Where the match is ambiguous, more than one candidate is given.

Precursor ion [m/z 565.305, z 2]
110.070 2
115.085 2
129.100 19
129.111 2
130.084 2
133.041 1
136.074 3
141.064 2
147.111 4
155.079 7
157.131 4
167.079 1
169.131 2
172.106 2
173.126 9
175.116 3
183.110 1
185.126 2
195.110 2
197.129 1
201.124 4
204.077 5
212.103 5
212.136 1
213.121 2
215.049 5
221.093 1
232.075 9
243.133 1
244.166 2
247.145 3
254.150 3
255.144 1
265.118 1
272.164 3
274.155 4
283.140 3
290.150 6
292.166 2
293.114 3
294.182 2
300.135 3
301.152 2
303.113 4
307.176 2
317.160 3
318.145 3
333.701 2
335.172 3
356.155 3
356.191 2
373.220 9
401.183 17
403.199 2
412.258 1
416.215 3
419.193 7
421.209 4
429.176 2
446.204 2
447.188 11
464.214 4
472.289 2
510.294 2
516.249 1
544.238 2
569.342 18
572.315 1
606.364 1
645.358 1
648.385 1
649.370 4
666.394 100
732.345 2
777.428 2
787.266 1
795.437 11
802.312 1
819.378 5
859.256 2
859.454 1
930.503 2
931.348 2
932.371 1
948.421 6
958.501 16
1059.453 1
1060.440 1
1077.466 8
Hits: {"(carb)-KYEPPVPTR": "almost certain"}
Mods: carbamylation on the N-terminus; Measured neutral mass: 1128.595 Da; Residues whose order the peaks leave open: P7-R9
Ions assigned:
m/z 136.074: imm(Y)
m/z 172.106: b1
m/z 197.129: internal PV
m/z 265.118: internal YE-CO
m/z 293.114: internal YE
m/z 294.182: internal PPV
m/z 307.176: a2
m/z 317.160: b2-H2O
m/z 318.145: b2-NH3
m/z 333.701: y6^2
m/z 335.172: b2
m/z 356.191: y3-NH3
m/z 373.220: y3
m/z 446.204: b3-H2O
m/z 447.188: b3-NH3
m/z 464.214: b3
m/z 472.289: y4
m/z 544.238: b4-NH3
m/z 569.342: y5
m/z 648.385: y6-H2O
m/z 649.370: y6-NH3
m/z 666.394: y6
m/z 777.428: y7-H2O
m/z 795.437: y7
m/z 958.501: y8

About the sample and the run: Sample source (organism): Homo sapiens. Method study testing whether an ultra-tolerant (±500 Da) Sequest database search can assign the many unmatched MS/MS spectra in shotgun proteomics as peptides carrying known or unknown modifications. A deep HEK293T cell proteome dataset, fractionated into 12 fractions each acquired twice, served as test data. Enzymatic digestion was performed using trypsin. Fragmentation | HCD.